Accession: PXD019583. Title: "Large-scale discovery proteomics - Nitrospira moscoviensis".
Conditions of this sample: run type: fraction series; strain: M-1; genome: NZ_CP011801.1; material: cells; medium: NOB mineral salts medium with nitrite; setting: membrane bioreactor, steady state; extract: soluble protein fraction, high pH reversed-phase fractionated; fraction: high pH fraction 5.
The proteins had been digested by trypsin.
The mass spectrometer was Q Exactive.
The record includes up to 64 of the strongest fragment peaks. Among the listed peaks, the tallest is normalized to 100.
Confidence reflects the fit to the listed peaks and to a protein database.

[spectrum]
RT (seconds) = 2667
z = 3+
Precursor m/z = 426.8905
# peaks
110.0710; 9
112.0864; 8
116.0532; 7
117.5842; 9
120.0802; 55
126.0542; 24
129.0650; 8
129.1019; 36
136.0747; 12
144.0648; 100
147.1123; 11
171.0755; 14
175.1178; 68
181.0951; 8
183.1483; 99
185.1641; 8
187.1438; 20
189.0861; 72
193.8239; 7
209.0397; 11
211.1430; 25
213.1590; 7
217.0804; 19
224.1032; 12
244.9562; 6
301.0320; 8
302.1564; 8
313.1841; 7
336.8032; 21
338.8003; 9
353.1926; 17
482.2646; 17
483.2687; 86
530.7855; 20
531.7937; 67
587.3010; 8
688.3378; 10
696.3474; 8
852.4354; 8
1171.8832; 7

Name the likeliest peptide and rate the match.
DTPIFTC[Carbamidomethyl]IRR, probability 0.99

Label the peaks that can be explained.
112.0864 is immonium R-NH3, 120.0802 is immonium F, 175.1178 is y1+, 183.1483 is int. PI-CO, 189.0861 is a2+, 211.1430 is int. PI, 217.0804 is b2+, 353.1926 is y5++, 483.2687 is y7++, 531.7937 is y8++, 587.3010 is y4-NH3+

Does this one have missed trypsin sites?
Number missed: 1, directly after R9.

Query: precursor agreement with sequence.
The theoretical value, m/z 426.8923, yields a relative error of -4.2 ppm.

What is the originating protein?
Chlorite dismutase (cld2, A0A0K2GDB5), residues 220 to 229.